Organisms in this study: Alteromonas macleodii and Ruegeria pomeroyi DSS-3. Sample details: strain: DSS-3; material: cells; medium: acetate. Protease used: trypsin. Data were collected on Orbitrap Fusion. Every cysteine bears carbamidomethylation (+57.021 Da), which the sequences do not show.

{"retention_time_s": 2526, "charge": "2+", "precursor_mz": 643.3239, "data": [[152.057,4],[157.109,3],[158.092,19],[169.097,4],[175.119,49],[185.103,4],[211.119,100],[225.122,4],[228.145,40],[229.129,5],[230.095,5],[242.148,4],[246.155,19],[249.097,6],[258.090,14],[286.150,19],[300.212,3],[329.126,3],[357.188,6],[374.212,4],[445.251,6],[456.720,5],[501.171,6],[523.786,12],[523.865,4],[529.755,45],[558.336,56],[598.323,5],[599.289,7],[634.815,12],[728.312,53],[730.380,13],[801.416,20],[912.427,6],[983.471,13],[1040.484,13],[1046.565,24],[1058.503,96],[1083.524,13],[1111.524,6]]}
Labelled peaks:
y1 +R	175.12
y2 +A	246.16
y4 +AG	374.21
y5 +A	445.25
y6 +L	558.34
y8 +GD	730.38
y9 +A	801.42
y11 +PC	1058.50
y11++	529.76
b2 +AR	228.15
b7	728.31
b9 +LA	912.43
b9++	456.72
b10 +A	983.47
b11 +G	1040.48
b12 +A	1111.52
y1-H2O	157.11
y1-NH3	158.09
y2-NH3	229.13
y3-NH3	286.15
y4-NH3	357.19
y12-NH3++	599.29
b2-NH3	211.12
p-NH3++	634.82
int PC-CO	230.10
int PC	258.09
int PCA	329.13
int PCAGD	501.17
Assignment: ARPCAGDLAAGAR
Confidence: high
Calculated monoisotopic mass: 1284.6357 Da
Share of listed intensity explained: 88%
Taxon: Ruegeria pomeroyi